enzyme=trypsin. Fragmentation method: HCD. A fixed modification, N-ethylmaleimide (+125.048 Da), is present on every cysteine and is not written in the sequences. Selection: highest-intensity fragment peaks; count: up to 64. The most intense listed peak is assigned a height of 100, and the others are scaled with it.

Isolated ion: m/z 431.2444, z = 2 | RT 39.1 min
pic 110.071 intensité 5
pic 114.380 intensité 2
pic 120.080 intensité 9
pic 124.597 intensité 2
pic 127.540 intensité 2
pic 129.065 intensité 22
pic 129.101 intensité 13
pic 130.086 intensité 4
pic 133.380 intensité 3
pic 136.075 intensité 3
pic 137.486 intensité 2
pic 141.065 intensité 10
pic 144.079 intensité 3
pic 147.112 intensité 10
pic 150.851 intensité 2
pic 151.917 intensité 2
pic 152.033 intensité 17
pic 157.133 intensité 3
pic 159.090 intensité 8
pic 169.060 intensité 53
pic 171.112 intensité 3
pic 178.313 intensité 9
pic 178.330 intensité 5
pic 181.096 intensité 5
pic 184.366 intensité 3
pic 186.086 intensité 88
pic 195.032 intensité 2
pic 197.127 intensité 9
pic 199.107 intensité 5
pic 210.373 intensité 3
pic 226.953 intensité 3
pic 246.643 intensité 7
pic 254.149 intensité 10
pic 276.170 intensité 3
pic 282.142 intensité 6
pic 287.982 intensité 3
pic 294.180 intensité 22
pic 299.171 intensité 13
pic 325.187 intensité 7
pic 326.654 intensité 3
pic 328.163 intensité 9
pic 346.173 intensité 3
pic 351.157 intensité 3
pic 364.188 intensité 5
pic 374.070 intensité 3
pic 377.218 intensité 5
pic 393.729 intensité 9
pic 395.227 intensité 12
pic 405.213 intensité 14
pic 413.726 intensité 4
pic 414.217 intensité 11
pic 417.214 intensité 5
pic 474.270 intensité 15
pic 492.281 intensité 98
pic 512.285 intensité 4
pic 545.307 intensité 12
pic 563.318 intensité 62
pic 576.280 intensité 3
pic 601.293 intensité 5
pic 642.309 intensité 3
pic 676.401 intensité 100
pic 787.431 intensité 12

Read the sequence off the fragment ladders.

The precursor has m/z 431.2444 and charge 2+, which gives a neutral mass of 860.474 Da.

y-ion ladder, read starting at the C-terminus, from H2O plus a proton (19.018):
y1 147.112: +128.094 = K
y2 294.180: +147.068 = F
y3 395.227: +101.047 = T
y4 492.281: +97.054 = P
y5 563.318: +71.037 = A
y6 676.401: +113.083 = L/I
Step from the last y ion to MH+: 185.08 = a gap, perhaps A + N, or G + Q

The b ladder begins at 1.007 (a proton) and is read from the N-terminus:
b2 186.086: +185.079 = a gap, perhaps A + N, or G + Q
b3 299.171: +113.085 = L/I

Combined: (185.079 Da)LAPTFK. These steps give only the mass of each gap. Any L could be I.

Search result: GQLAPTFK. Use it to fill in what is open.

185.079 = GQ (calculated 185.080)
Peptide mass: 860.476 Da (calculated).

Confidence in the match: firm
Annotated peaks: 147.112 -> y1; 294.180 -> y2; 395.227 -> y3; 492.281 -> y4; 246.643 -> y4^2; 563.318 -> y5; 676.401 -> y6; 186.086 -> b2; 299.171 -> b3; 129.101 -> y1-H2O; 130.086 -> y1-NH3; 276.170 -> y2-H2O; 377.218 -> y3-H2O; 474.270 -> y4-H2O; 545.307 -> y5-H2O; 787.431 -> y7-NH3; 393.729 -> y7-H2O^2; 169.060 -> b2-NH3; 282.142 -> b3-NH3; 171.112 -> internal PT-CO; 181.096 -> internal PT-H2O; 199.107 -> internal PT; 328.163 -> internal PTF-H2O; 346.173 -> internal PTF; 417.214 -> internal APTF; 120.080 -> Imm-F